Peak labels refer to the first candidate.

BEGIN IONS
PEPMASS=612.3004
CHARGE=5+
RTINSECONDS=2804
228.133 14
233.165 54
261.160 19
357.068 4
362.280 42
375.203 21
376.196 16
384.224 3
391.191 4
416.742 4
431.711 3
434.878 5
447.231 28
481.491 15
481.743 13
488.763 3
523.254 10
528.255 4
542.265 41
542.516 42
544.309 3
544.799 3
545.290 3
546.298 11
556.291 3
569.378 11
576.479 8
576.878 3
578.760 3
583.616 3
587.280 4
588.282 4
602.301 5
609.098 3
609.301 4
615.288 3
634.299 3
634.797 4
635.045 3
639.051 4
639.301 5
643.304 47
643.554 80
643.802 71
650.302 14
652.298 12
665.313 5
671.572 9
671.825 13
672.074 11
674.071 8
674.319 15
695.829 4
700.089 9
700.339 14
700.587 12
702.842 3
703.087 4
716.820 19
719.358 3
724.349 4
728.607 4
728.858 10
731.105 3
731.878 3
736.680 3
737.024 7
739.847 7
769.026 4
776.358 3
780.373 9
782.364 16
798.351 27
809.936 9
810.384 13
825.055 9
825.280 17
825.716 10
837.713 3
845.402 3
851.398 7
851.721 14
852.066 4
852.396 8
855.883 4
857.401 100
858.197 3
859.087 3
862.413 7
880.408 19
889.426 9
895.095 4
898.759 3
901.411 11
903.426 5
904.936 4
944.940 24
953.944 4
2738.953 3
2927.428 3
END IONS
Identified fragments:
mz,ion
233.165,a2
261.160,b2
375.203,b3
391.191,y3
481.743,b8-NH3^2+
523.254,y8^2+
528.255,y4
652.298,y10^2+
665.313,y5
716.820,y11^2+
736.680,y17^3+
782.364,y18^3+
798.351,y12^2+
825.055,y19^3+
857.401,y20^3+
895.095,y21^3+
Sequence: FLNLPQHERDVIYEEESRHHHSER, very strong
Chemical formula: C132H197N43O42; Theoretical neutral mass: 3056.4601 Da; Intensity explained: 27%

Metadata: Organism of origin: Homo sapiens. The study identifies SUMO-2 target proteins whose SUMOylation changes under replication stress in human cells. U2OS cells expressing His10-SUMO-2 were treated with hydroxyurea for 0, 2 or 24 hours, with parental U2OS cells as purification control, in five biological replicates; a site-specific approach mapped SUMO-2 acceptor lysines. Conditions of this sample: strain: U2OS; treatment: hydroxyurea; time: 2 h; extract: His10-SUMO-2 conjugate purification (denaturing). Digested with trypsin. Acquired with HCD fragmentation.